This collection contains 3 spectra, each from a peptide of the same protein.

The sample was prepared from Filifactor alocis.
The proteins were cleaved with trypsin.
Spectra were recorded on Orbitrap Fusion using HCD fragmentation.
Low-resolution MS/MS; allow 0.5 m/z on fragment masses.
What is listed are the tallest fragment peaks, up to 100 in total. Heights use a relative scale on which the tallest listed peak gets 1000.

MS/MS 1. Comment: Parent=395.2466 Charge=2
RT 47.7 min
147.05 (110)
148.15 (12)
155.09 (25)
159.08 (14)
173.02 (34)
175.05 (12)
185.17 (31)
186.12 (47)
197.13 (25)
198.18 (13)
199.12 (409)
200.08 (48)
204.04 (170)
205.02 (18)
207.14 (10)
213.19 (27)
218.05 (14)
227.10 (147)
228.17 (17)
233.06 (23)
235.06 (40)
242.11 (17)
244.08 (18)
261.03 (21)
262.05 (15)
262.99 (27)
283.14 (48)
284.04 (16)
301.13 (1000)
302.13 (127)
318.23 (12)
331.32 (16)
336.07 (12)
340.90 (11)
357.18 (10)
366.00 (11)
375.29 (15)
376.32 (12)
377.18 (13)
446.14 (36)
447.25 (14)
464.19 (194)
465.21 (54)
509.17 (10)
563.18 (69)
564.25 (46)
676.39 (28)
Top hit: LLVYPGK, 0.99
Fragment annotation: 147.05 = y1 | 204.04 = y2 | 301.13 = y3 | 464.19 = y4 | 563.18 = y5 | 676.39 = y6 | 227.10 = b2 | 186.12 = y2-H2O | 283.14 = y3-H2O | 446.14 = y4-H2O | 199.12 = a2 | 447.25 = y4-H2O 13C | 465.21 = y4 13C

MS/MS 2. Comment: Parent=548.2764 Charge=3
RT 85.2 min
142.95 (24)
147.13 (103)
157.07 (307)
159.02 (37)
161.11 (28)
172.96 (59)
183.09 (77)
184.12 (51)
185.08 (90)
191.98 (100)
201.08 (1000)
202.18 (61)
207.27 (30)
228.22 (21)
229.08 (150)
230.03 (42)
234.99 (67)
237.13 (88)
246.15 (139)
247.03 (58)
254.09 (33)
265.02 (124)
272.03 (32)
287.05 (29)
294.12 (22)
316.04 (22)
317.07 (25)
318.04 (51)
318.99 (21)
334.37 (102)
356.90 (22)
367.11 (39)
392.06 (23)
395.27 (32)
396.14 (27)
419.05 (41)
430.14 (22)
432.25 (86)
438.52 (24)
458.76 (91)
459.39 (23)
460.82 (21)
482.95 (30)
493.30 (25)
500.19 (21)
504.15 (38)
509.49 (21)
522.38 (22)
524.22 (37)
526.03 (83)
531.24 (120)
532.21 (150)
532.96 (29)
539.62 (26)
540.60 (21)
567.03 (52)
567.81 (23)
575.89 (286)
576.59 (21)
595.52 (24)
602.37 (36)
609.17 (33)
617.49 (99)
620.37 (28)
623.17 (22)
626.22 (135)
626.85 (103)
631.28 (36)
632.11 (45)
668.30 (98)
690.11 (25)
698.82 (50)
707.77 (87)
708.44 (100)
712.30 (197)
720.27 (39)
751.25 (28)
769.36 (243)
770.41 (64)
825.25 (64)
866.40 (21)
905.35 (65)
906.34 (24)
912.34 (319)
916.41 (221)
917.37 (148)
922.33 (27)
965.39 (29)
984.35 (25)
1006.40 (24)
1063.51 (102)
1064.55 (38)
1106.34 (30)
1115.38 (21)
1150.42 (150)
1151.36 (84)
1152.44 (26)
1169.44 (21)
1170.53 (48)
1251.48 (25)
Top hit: DLYTSFFTHVGEVK, 0.99
Fragment annotation: 147.13 = y1 | 246.15 = y2 | 432.25 = y4 | 531.24 = y5 | 668.30 = y6 | 769.36 = y7 | 916.41 = y8 | 458.76 = y8++ | 1063.51 = y9 | 532.21 = y9++ | 1150.42 = y10 | 575.89 = y10++ | 707.77 = y12++ | 229.08 = b2 | 392.06 = b3 | 493.30 = b4 | 617.49 = y11-H2O++ | 201.08 = a2 | 770.41 = y7 13C | 917.37 = y8 13C | 1064.55 = y9 13C | 1151.36 = y10 13C

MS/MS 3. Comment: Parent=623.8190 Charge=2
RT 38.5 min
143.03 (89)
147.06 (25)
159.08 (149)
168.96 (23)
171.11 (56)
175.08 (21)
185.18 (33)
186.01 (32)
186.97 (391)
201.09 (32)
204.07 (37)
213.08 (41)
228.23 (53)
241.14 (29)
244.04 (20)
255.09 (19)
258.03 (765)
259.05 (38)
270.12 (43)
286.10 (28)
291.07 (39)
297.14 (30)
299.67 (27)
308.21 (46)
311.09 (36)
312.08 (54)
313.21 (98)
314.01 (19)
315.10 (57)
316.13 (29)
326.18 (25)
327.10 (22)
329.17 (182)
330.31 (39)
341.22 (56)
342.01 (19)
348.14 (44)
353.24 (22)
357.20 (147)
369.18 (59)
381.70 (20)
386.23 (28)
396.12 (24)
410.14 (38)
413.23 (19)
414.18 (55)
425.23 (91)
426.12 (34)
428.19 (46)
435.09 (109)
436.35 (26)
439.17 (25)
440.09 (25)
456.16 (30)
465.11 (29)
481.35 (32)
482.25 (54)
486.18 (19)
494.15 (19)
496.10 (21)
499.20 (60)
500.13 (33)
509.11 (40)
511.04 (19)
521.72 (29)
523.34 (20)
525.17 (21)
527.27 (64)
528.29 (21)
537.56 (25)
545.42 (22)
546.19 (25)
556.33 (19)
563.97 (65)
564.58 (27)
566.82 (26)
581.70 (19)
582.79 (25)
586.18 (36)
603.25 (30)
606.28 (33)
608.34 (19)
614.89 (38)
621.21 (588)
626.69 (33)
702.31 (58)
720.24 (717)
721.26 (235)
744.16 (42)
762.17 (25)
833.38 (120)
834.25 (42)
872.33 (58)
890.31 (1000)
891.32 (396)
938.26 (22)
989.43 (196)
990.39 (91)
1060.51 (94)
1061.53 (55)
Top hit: GEAVGIVGESGSGK, 0.99
Fragment annotation: 147.06 = y1 | 204.07 = y2 | 291.07 = y3 | 348.14 = y4 | 435.09 = y5 | 621.21 = y7 | 720.24 = y8 | 833.38 = y9 | 890.31 = y10 | 989.43 = y11 | 1060.51 = y12 | 186.97 = b2 | 258.03 = b3 | 357.20 = b4 | 414.18 = b5 | 527.27 = b6 | 546.19 = y6-H2O | 603.25 = y7-H2O | 702.31 = y8-H2O | 872.33 = y10-H2O | 168.96 = b2-H2O | 396.12 = b5-H2O | 509.11 = b6-H2O | 608.34 = b7-H2O | 159.08 = a2 | 329.17 = a4 | 499.20 = a6 | 528.29 = b6 13C | 721.26 = y8 13C | 834.25 = y9 13C | 891.32 = y10 13C | 990.39 = y11 13C | 1061.53 = y12 13C

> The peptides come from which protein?
ABC transporter, ATP-binding protein (HMPREF0389_00806, D6GQ31).

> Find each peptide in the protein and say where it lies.
DLYTSFFTHVGEVK (10-23), GEAVGIVGESGSGK (35-48), LLVYPGK (58-64).

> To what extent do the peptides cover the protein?
Coverage by residue: 35 of 339 (10%).